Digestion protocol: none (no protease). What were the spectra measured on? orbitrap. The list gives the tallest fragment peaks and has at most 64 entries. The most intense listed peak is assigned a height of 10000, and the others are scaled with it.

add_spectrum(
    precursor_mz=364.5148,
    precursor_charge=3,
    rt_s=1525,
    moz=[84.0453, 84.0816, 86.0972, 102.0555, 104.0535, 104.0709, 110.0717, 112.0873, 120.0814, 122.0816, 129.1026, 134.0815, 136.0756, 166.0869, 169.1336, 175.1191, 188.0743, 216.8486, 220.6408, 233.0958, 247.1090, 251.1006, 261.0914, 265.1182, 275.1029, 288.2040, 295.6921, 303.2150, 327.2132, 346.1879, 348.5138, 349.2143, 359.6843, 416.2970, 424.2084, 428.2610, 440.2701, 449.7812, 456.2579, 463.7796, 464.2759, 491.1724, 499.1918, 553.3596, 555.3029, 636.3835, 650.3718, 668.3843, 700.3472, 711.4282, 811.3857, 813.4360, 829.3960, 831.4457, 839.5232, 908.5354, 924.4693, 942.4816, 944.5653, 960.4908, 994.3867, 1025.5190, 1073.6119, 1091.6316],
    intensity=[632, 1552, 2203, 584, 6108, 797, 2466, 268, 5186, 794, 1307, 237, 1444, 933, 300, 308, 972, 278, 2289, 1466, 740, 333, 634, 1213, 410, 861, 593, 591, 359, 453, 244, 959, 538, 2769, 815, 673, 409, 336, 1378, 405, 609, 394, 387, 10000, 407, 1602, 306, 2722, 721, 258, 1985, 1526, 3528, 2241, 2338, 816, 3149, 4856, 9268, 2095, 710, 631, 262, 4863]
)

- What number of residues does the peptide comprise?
  The peptide has 8 residues.

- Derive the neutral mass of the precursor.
  1090.523 Da, calculated as (m/z − 1.00728) × 3.

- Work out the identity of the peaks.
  {"y2 +RI": 288.2040, "y3 +K": 416.2970, "y4 +H": 553.3596, "y5 +D": 668.3843, "y6 +Y": 831.4457, "y7 +E": 960.4908, "b2 +ME": 261.0914, "y5-H2O": 650.3718, "y6-H2O": 813.4360, "y7-H2O": 942.4816, "a2": 233.0958, "Imm-E-H2O": 84.0453, "Imm-K-NH3": 84.0816, "Imm-L/I": 86.0972, "Imm-E": 102.0555, "Imm-M": 104.0535, "Imm-H": 110.0717, "Imm-R-NH3": 112.0873, "Imm-Y": 136.0756}

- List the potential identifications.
  MEYDHKRI [0.99]

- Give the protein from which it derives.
  Cysteine desulfurase (NFS1, Q9Y697), residues 315 to 322.

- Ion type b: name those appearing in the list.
  b2.